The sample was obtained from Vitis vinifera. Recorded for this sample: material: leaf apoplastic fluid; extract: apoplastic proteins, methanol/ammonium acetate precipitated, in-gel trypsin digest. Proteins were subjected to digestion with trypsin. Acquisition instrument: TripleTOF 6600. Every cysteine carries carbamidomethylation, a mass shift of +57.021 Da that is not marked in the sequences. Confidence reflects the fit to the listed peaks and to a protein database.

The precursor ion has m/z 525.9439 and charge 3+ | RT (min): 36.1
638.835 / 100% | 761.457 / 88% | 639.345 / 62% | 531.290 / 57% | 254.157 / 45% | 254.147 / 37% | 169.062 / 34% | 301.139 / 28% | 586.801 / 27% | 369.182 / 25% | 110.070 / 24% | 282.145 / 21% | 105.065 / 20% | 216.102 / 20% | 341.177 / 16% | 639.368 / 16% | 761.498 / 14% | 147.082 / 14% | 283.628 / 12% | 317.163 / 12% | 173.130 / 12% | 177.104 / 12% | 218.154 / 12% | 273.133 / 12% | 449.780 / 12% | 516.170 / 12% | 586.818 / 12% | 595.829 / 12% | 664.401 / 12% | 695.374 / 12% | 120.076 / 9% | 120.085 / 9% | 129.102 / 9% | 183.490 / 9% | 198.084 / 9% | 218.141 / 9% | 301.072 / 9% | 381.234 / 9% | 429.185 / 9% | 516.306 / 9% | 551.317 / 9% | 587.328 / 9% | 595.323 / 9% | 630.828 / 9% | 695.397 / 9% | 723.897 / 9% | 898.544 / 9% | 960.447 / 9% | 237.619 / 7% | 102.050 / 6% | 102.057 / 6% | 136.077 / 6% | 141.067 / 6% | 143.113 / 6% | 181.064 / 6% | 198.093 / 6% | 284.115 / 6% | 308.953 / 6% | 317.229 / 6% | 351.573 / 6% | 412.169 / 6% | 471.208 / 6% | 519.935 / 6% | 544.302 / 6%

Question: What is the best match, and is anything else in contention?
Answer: EGISQYHPISFVAK 0.99

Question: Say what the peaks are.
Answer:
102.057 → a1
110.070 → imm. H
129.102 → y1-H2O
136.077 → imm. Y
169.062 → b2-H2O
198.084 → SQ-H2O internal
216.102 → SQ internal
218.154 → y2
282.145 → b3-H2O
317.229 → y3
369.182 → b4-H2O
381.234 → y7²⁺
429.185 → QYH internal
519.935 → parent-H2O³⁺
531.290 → y9²⁺
551.317 → y5
586.801 → y10-NH3²⁺
595.323 → y10²⁺
595.829 → y10²⁺ iso1
638.835 → y11²⁺
639.345 → y11²⁺ iso1
664.401 → y6
695.374 → y12²⁺
723.897 → y13²⁺
761.457 → y7
898.544 → y8

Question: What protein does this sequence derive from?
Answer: Alpha-L-arabinofuranosidase B arabinose-binding domain-containing protein (CK203_038973, A0A438HLQ2), residues 967 to 980; number of other genes with the same peptide: 2.

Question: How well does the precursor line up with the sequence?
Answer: m/z calculated: 525.9437. Resulting error: +0.4 ppm.

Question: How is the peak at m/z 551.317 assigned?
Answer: The m/z 551.317 peak is y5, meaning the last 5 residues (SFVAK), charge 1+.